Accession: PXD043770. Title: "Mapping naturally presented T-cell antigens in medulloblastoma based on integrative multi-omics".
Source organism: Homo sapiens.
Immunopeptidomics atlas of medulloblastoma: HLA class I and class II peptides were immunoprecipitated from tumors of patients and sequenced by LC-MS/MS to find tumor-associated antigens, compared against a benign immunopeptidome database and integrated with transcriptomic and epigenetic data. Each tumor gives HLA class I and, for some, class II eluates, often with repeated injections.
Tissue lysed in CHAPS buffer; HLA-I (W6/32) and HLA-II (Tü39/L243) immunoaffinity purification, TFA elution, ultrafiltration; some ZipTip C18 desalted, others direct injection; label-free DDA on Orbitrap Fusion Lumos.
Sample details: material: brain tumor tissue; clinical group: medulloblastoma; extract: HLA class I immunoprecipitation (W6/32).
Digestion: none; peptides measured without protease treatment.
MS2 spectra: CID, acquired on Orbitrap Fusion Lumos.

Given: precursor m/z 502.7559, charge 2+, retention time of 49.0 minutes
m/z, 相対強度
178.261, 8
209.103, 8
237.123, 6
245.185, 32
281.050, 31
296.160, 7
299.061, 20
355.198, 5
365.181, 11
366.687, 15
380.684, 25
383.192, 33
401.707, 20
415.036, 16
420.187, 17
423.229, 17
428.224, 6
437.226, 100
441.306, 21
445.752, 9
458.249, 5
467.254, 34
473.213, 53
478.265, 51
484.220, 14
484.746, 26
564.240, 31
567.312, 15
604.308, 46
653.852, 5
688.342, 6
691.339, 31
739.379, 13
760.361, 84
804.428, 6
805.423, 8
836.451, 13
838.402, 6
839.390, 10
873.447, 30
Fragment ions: 296.16 (b3-H2O) | 383.19 (b4-H2O) | 420.19 (y3) | 473.21 (y4-H2O) | 567.31 (b6-H2O) | 604.31 (y5) | 691.34 (y6) | 804.43 (y7) | 805.42 (b8-H2O)
Shortlist: {"EALSLAHTY": "confident, 99%"}
Molecular formula: C45H69N11O15
Mass error: -0.2 ppm
Matched intensity: 24%
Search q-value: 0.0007
Protein match: NBAS subunit of NRZ tethering complex (NBAS, A2RRP1)
Neutral mass: 1003.497 Da
Order not fixed by the main ion series: E1-A2, L5-A6, H7-Y9
Likely interfering peptide: APEEHPVLL, 2+, precursor 502.77. Ions: 245.19 (y2) | 441.31 (y4) | 564.24 (b5) | 760.36 (b7) | 836.45 (y7) | 873.45 (b8)